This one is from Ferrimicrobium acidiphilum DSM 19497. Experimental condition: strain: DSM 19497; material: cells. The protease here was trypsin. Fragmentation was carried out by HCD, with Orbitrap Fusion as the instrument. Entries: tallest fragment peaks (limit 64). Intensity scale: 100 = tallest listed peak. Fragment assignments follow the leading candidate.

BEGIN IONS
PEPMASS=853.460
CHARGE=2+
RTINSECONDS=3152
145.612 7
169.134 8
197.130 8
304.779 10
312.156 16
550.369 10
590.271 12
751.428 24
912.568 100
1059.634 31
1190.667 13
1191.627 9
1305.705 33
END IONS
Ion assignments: internal PV-CO (169.134), internal PV (197.130), internal PVD (312.156), y8 (912.568), y9 (1059.634), y10 (1190.667), y11 (1305.705)
Assignment: GFPVDMFPVLFAIPR
P(correct): 0.90
Alternative assignments: n/a
Formula: C84H124N18O18S | Explained intensity: 74% | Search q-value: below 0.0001 | Protein's organism: Ferrimicrobium acidiphilum